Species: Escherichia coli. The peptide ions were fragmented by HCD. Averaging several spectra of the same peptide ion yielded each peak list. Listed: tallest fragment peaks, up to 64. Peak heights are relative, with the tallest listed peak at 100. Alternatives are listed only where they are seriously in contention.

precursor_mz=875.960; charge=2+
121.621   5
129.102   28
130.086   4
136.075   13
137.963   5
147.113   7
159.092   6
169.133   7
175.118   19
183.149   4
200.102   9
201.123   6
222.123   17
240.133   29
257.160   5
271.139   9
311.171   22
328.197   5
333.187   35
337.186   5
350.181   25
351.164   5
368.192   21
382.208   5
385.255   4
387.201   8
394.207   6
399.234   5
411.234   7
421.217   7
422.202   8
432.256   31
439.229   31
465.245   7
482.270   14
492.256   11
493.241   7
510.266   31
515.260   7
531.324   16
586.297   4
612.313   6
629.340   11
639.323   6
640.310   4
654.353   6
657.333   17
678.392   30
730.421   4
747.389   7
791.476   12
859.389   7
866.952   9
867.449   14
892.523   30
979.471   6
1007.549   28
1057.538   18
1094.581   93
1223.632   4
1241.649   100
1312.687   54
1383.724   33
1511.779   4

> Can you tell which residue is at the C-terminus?
Arginine, written R.

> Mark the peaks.
175.12,y1 +R
333.19,y3 +GT
432.26,y4 +V
531.32,y5 +V
678.39,y6 +F
791.48,y7 +I
892.52,y8 +T
1007.55,y9 +D
1094.58,y10 +S
1241.65,y11 +F
1312.69,y12 +A
1383.72,y13 +A
1511.78,y14 +Q
240.13,b2 +Q(pyro)K
368.19,b3 +Q
439.23,b4 +A
510.27,b5 +A
657.33,b6 +F
859.39,b8 +SD
1223.63,y11-H2O
747.39,y14-H2O^2
222.12,b2-H2O
350.18,b3-H2O
351.16,b3-NH3
421.22,b4-H2O
422.20,b4-NH3
492.26,b5-H2O
493.24,b5-NH3
639.32,b6-H2O
640.31,b6-NH3
411.23,a4
482.27,a5
629.34,a6
866.95,precursor-H2O^2
867.45,precursor-NH3^2
200.10,int QA
257.16,int KQ
271.14,int QAA
328.20,int KQA
399.23,int KQAA

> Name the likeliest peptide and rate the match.
1) Q(pyro)KQAAFSDTIFVVGTR [high, 99%]

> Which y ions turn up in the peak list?
y1, y3, y4, y5, y6, y7, y8, y9, y10, y11, y12, y13 and y14.

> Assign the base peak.
m/z 1241.649 is assigned as y11, that is, the last 11 residues (FSDTIFVVGTR), charge 1+.

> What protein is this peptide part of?
Glutamate/aspartate import solute-binding protein (gltI, P37902), residues 121 to 136.